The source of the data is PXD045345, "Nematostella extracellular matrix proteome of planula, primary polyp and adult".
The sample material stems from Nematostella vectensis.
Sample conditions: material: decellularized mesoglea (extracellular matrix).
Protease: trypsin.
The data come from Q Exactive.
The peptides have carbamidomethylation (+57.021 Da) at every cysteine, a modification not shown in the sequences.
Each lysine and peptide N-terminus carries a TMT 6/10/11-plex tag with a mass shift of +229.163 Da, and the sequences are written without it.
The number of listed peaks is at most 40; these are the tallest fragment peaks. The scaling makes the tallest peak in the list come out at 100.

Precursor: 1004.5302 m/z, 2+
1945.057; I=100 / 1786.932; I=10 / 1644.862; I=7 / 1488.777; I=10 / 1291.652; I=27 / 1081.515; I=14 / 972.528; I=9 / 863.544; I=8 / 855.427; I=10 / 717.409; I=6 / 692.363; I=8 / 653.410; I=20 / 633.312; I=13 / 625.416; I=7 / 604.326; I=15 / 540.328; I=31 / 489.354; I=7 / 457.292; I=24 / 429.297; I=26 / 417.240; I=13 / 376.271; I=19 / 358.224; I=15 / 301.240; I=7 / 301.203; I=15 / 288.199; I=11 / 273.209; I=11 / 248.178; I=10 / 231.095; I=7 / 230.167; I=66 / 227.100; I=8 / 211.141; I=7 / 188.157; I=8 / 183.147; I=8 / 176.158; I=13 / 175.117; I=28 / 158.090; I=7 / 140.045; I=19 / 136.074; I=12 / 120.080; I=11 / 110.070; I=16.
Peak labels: {"y1+ +R": 175.117, "y6+": 692.363, "y7+ +Y": 855.427, "y9+ +PE": 1081.515, "y11+ +PI": 1291.652, "b1+ +A": 301.203, "b2+ +G": 358.224, "b3+ +V": 457.292, "b4+ +M[Oxidation]": 604.326, "b5+ +I": 717.409, "y1-NH3+": 158.090, "b4-CH4SO+": 540.328, "b5-CH4SO+": 653.410, "b7-CH4SO+": 863.544, "a1+": 273.209, "a3+": 429.297, "precursor-CH4SO++": 972.528, "imm. Y": 136.074, "tag ion": 230.167}
Call: AGVM[Oxidation]IPIPEYPLYSGR
Est. probability: 90%
Alternatives: -
Chemical formula: C90[13C]4H147N20[15N]O25S
Explained intensity: 53%
Cleavages seen: 9 of 15
Source protein: alanine transaminase (NEMVEDRAFT_v1g235651, A7SLG7)
Location: 175-190
Organism: Nematostella vectensis